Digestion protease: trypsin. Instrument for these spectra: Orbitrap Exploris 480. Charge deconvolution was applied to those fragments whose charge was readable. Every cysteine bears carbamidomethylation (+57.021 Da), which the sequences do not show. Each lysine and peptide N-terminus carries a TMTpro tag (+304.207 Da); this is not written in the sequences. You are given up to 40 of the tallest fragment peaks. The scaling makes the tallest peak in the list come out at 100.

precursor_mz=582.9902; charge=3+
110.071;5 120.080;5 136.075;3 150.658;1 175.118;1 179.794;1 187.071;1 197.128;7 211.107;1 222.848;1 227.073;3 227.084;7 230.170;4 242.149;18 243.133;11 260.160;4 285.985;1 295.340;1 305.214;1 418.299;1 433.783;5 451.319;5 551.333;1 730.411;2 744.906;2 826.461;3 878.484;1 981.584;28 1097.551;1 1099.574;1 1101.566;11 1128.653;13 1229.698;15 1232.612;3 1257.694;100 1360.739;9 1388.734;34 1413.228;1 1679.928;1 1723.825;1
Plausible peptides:
1) KEDFEMVQI [very strong]
Molecular formula: C66[13C]14H129N13[15N]4O23S; Error: -1.8 ppm; Bond coverage: 6 of 8; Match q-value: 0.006; Order taken from the database: K1-E2, Q8-I9
Ions assigned: 260.160 -> y2; 433.783 -> b2²⁺; 981.584 -> b3; 1128.653 -> b4; 1257.694 -> b5; 1388.734 -> b6; 242.149 -> y2-H2O; 243.133 -> y2-NH3; 1229.698 -> a5; 1360.739 -> a6; 120.080 -> Imm-F; 305.214 -> tag ion